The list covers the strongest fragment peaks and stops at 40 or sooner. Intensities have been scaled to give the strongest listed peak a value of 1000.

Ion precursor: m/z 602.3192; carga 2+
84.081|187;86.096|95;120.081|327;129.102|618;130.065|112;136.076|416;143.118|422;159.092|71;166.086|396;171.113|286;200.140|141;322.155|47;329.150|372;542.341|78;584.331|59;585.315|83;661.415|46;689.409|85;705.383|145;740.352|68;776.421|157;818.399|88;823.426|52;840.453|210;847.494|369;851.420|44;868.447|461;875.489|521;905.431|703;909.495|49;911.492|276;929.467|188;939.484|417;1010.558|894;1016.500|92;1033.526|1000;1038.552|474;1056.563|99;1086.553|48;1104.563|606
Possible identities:
- VAKSRFWYF (prob. 0.99)
Modifications: none; Precursor mass error: +0.2 ppm; Matched intensity: 71%; Cleavages seen: 8 of 8; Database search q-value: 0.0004
Peak annotations: 84.081: imm(K-NH3), 120.081: imm(F), 136.076: imm(Y), 143.118: a2, 159.092: imm(W), 166.086: y1, 171.113: b2, 200.140: AK internal, 329.150: y2, 542.341: b5, 661.415: a6, 689.409: b6, 818.399: y5, 847.494: a7, 875.489: b7, 905.431: y6, 1010.558: a8, 1016.500: y7-NH3, 1033.526: y7, 1038.552: b8, 1086.553: y8-H2O, 1104.563: y8

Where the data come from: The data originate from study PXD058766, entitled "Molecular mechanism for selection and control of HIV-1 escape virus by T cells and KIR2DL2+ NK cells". The study covers Homo sapiens and Human immunodeficiency virus 1. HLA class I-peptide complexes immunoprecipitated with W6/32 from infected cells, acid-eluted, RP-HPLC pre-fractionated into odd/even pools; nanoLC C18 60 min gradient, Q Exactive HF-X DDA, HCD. Recorded for this sample: strain: CD4.221-C*12:02; material: B lymphoblastoid cells; treatment: HIV-1 NL4-3 PolV472A infection; genotype: virus Pol V472A mutant; time: 3 days post infection; extract: HLA class I peptides (W6/32 immunoprecipitation); fraction: even fraction pool. Proteolytic digestion was not part of the sample preparation.